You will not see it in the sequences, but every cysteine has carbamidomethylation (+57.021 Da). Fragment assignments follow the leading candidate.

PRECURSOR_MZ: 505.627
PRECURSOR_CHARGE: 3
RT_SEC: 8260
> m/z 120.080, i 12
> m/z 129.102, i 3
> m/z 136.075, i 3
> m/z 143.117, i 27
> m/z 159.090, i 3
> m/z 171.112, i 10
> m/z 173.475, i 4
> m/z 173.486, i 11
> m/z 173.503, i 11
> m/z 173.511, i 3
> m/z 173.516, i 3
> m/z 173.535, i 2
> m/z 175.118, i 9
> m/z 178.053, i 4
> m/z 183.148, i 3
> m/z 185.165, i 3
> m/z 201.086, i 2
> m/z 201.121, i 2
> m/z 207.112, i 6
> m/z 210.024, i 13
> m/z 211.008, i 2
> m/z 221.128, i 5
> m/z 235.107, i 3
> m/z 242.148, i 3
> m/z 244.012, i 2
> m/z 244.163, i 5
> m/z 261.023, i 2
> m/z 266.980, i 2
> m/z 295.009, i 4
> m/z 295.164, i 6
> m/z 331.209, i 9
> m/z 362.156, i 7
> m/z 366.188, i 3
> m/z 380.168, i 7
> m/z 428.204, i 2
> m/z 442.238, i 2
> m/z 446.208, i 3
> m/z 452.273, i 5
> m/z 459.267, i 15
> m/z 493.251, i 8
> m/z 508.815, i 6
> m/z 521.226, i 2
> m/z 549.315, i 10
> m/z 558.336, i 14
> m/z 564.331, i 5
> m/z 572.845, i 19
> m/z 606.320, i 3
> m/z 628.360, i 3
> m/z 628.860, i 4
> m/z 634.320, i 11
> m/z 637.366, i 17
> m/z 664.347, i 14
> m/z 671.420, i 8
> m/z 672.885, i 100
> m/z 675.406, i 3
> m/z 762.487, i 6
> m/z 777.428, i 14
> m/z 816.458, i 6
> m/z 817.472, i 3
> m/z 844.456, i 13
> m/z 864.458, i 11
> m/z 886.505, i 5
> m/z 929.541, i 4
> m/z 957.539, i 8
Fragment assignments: none made
Rank 1: none found
Precursor neutral mass: 1513.859 Da

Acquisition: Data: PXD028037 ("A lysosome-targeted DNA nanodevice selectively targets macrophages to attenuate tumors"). Sample origin: Mus musculus. Cells lysed in 4% sodium deoxycholate, reduced with DTT, alkylated with iodoacetamide, trypsin digested overnight, SDC removed by TFA precipitation, desalted on Oasis HLB µElution plate; LC-MS/MS on Orbitrap Fusion Lumos. Cleavage enzyme: trypsin. Fragmentation was carried out by HCD, with Orbitrap Fusion Lumos as the instrument.